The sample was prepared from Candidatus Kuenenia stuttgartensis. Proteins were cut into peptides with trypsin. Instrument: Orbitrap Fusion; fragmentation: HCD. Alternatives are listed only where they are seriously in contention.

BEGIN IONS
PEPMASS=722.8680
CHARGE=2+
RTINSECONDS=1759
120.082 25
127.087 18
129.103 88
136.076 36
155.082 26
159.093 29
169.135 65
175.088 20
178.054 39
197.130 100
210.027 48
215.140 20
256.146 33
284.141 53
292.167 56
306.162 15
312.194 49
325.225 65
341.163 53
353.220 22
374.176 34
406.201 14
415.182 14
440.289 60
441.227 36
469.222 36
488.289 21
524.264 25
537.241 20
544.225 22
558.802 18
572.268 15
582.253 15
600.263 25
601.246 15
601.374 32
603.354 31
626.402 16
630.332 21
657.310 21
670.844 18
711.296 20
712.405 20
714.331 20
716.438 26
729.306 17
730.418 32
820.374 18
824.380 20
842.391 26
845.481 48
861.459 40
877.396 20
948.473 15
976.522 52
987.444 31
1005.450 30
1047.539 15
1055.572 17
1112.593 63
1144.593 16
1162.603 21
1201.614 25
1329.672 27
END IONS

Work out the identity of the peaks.
immonium Y: 136.08
immonium W: 159.09
y2-H2O+: 197.13
y2+: 215.14
y3+: 312.19
KPV internal: 325.23
GPW internal: 341.16
MEL internal: 374.18
ELY internal: 406.20
PWM internal: 415.18
y4+: 440.29
a5+: 441.23
b5+: 469.22
YKPV internal: 488.29
MELY internal: 537.24
PWME internal: 544.23
a6+: 572.27
b6-H2O+: 582.25
b6+: 600.26
y5+: 603.35
y10++: 630.33
PWMEL internal: 657.31
b7-H2O+: 711.30
y6+: 716.44
b7+: 729.31
PWMELY internal: 820.37
b8-H2O+: 824.38
b8+: 842.39
y7+: 845.48
y8+: 976.52
b9-H2O+: 987.44
b9+: 1005.45
y9-H2O+: 1144.59
y9+: 1162.60
b12+: 1329.67

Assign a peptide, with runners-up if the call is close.
GAGPWMELYKPVP
Reliability: confident, 99%